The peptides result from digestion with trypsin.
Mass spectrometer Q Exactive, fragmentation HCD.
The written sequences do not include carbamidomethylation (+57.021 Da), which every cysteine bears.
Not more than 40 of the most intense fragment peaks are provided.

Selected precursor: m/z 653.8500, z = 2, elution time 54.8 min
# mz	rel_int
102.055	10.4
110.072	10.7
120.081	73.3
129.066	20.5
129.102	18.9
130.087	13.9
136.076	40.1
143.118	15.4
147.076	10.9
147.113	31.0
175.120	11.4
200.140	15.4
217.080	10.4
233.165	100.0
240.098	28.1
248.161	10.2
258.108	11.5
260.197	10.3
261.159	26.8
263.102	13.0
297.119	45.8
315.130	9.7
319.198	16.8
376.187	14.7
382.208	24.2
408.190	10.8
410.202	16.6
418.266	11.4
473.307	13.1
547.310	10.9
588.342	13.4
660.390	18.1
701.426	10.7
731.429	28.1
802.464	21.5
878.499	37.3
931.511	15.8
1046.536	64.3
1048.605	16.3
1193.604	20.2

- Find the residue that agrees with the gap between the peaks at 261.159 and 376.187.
  Observed 115.028, residue mass 115.027, matched to aspartate (D).

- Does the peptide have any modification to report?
  The answer is no.

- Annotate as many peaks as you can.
  y_1 +K at 147.113; y_2 +I at 260.197; y_4 +NV at 473.307; y_5 +D at 588.342; y_6 +I at 701.426; y_7 +T at 802.464; y_8 +E at 931.511; y_9 +D at 1046.536; y_10 +F at 1193.604; b_2 +IF at 261.159; b_3 +D at 376.187; y_1-H2O at 129.102; y_1-NH3 at 130.087; a_2 at 233.165; internal FD at 263.102; imm E at 102.055; imm F at 120.081

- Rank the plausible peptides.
  IFDETIDNVIK
Confidence: confident
Another precursor seems to contribute: EQGLFALEVATK (2+, m/z 653.36): y_2 at 248.161; b_2 at 258.108; b_3 at 315.130; y_3 at 319.198; y_4 at 418.266; y_5 at 547.310; y_6 at 660.390; y_7 at 731.429; y_8 at 878.499; y_10 at 1048.605